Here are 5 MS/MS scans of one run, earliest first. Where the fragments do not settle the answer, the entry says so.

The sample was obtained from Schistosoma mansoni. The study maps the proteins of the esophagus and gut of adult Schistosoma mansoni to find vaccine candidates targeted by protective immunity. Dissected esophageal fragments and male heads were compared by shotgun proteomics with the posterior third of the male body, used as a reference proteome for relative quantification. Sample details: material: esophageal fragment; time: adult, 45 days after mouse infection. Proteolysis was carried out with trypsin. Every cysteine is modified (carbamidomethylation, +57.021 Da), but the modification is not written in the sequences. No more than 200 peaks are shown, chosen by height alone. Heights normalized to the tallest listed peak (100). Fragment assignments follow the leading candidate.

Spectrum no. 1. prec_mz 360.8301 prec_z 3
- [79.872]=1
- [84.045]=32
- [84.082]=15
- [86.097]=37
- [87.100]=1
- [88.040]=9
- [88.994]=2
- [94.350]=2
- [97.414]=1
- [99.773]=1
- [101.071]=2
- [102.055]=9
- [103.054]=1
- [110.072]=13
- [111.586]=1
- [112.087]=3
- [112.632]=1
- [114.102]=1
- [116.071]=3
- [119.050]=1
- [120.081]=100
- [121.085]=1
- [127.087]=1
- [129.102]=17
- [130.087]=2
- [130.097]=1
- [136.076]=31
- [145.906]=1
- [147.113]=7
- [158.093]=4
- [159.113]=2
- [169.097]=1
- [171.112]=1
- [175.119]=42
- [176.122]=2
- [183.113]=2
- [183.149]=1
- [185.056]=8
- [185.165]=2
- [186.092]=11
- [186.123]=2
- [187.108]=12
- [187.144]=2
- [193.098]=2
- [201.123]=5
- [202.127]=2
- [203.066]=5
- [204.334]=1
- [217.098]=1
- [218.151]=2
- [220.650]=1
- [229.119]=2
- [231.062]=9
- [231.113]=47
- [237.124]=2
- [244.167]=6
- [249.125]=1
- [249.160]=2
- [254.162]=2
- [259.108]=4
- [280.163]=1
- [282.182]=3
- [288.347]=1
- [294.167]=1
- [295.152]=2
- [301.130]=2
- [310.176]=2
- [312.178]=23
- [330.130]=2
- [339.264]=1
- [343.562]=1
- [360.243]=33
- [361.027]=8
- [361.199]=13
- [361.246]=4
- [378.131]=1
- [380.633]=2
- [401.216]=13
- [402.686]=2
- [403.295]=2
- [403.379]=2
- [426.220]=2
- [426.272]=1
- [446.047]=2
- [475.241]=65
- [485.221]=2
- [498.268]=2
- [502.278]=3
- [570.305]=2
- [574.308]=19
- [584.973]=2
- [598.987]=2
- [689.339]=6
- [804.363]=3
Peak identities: y1 +R (175.12), y2 +H (312.18), y3 +Y (475.24), y4 +V (574.31), y5 +D (689.34), y6 +D (804.36), y6(2+) (402.69), y1-NH3 (158.09), y2-H2O (294.17), y2-NH3 (295.15), b2-H2O (259.11), a1 (102.06), a2 (249.13), int DD-CO (203.07), int DD (231.06), int YH (301.13), int DDV (330.13), int FDD (378.13), E-H2O immonium (84.05), D immonium (88.04), H immonium (110.07), R-NH3 immonium (112.09), F immonium (120.08), Y immonium (136.08), F immonium 13C (121.09), y1 13C (176.12)
Hits:
#1 EFDDVYHR [high, 99%]
Precursor neutral mass: 1079.468 Da

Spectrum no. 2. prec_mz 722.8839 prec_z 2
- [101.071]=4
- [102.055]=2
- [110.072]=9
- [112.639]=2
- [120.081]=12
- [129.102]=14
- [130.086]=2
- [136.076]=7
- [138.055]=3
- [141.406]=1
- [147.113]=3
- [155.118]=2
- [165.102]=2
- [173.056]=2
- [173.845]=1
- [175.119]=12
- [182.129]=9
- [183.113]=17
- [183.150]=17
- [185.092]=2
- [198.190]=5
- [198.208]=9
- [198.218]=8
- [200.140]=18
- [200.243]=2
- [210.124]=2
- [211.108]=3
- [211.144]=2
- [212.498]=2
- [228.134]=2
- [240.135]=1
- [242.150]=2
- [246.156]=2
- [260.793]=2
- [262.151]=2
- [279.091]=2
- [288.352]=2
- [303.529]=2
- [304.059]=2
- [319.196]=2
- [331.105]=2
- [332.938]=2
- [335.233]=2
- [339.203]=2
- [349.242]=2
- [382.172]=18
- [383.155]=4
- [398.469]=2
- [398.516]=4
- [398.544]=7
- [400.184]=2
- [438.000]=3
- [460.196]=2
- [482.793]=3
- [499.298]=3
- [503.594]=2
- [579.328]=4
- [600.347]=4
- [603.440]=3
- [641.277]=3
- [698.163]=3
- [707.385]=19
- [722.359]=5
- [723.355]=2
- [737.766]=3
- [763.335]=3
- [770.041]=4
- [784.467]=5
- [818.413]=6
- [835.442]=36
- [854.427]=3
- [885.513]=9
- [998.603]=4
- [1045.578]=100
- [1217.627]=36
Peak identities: y1 +R (175.12), y5 (499.30), y6 +T (600.35), y8 +AI (784.47), y9 +T (885.51), y10 +L (998.60), Q immonium (101.07)
Hits:
#1 ACSQLTAITPGIGR [fairly high, 90%]
Precursor neutral mass: 1443.753 Da

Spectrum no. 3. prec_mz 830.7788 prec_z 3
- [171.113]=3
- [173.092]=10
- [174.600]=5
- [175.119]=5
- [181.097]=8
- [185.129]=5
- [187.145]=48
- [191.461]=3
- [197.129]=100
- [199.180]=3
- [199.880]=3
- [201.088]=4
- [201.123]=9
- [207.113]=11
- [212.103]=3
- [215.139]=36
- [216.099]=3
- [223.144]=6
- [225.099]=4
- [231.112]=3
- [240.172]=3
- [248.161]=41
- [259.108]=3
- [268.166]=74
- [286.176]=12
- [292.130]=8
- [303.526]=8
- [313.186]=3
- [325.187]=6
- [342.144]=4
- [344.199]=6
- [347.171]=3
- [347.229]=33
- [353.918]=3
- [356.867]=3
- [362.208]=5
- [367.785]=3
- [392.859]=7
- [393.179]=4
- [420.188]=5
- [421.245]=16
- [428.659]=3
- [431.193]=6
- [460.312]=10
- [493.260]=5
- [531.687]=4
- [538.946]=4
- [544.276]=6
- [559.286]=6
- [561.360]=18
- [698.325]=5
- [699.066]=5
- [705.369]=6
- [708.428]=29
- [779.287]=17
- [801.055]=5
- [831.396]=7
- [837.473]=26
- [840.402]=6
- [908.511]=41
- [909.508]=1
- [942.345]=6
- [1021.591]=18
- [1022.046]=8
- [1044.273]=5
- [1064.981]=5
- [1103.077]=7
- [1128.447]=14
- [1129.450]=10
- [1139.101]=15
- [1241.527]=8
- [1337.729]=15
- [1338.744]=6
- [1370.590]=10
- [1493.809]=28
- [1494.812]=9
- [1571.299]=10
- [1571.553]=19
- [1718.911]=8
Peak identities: y2 +TK (248.16), y3 +V (347.23), y4 +I (460.31), y5 +T (561.36), y6 +F (708.43), y7 +E (837.47), y8 +A (908.51), y9 +L (1021.59), y12 +TSQ (1337.73), y14 +GV (1493.81), y21(2+) (1103.08), b2 +IT (215.14), b3 +A (286.18), b2-H2O (197.13), b3-H2O (268.17), a2 (187.15), int GL (171.11), int TA (173.09), int LA (185.13), int AE (201.09), int LS (201.12), int GPG (212.10), int SQ (216.10), int SH (225.10), int AYG (292.13), int QLA (313.19), int GPGL (325.19), int FTI-H2O (344.20), int FTI (362.21), int TAYG (393.18), y8 13C (909.51), y14 13C (1494.81)
Hits:
#1 ITAYGPGLSHGVTSQLAEFTIVTK [high, 99%]
Precursor neutral mass: 2489.315 Da

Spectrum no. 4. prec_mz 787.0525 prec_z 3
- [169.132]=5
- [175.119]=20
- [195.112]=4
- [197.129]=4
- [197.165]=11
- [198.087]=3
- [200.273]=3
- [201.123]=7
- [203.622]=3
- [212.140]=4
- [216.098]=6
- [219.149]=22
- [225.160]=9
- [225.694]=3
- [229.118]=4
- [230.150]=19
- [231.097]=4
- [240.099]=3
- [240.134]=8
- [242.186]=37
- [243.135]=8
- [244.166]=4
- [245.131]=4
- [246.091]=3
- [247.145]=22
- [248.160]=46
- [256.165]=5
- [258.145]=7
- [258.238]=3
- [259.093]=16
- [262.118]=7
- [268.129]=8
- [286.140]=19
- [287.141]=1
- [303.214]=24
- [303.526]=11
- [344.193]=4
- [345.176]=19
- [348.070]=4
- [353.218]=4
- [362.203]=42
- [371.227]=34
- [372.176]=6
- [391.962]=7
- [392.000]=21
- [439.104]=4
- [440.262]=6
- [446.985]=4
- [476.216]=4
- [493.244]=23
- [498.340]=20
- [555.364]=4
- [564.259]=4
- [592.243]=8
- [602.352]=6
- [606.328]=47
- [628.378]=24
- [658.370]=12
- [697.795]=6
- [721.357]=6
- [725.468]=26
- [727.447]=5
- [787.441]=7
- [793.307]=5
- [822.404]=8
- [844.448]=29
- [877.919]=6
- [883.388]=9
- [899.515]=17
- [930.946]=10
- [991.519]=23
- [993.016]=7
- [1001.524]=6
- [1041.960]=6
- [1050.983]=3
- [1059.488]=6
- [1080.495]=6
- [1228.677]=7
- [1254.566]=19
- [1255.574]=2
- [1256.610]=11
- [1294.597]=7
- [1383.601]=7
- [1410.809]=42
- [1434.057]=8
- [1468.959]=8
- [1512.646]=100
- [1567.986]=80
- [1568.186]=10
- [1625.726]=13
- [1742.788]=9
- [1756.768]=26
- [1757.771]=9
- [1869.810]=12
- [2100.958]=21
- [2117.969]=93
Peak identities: y2 +TK (248.16), y3 +N (362.20), y4 +M (493.24), y5 +L (606.33), y6 +D (721.36), y7 +T (822.40), y17 (2117.97), y17(2+) (1059.49), b2 +LK (242.19), b3 +E (371.23), y2-H2O (230.15), y3-H2O (344.19), y3-NH3 (345.18), y4-NH3 (476.22), y9-H2O (1080.50), y17-NH3 (2100.96), y17-NH3(2+) (1050.98), b2-NH3 (225.16), b3-H2O (353.22), int EEL (372.18)
Hits:
#1 LKEELEESFREFTDLMNTK [fairly high, 90%]
Precursor neutral mass: 2358.136 Da

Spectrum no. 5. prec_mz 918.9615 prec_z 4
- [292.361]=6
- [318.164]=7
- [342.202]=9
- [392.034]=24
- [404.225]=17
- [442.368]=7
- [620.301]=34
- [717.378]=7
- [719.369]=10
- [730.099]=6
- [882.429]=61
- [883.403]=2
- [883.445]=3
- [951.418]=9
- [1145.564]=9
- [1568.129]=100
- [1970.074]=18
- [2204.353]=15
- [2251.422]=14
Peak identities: y4 (404.23), y6 +SE (620.30), y7 +V (719.37), y8 +Y (882.43), b3 +IID (342.20), b6 +FID (717.38)
Hits:
#1 IIDFIDIVKDSITGSDYKPEEDPSIYVSEATGR [low, 60%]
Precursor neutral mass: 3671.817 Da